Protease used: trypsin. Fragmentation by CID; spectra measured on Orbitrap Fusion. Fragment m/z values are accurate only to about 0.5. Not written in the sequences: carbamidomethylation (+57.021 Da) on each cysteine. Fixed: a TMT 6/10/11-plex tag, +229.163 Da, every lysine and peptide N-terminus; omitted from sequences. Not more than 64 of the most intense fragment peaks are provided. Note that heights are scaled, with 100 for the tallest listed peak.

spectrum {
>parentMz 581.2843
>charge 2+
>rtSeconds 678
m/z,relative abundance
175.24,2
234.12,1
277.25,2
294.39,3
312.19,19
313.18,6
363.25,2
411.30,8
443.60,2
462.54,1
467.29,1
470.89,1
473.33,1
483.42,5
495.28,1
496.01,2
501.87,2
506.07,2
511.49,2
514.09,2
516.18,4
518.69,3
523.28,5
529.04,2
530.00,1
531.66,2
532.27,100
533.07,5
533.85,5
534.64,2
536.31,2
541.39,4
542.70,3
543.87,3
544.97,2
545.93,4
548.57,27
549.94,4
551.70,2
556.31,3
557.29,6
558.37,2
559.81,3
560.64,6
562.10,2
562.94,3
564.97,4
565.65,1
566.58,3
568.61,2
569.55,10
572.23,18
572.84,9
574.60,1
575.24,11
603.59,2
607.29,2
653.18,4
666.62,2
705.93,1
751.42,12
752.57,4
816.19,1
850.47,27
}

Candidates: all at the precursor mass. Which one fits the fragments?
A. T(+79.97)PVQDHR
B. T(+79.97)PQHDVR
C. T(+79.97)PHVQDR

Answer A: T(+79.97)PVQDHR. b and y ions matched to peaks: 6 for A, 3 for B and 3 for C.

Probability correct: 90%
Peak labels:
312.19 → y_2
411.30 → b_1
532.27 → parent-H3PO4²⁺
572.23 → parent-H2O²⁺
751.42 → y_6
850.47 → b_5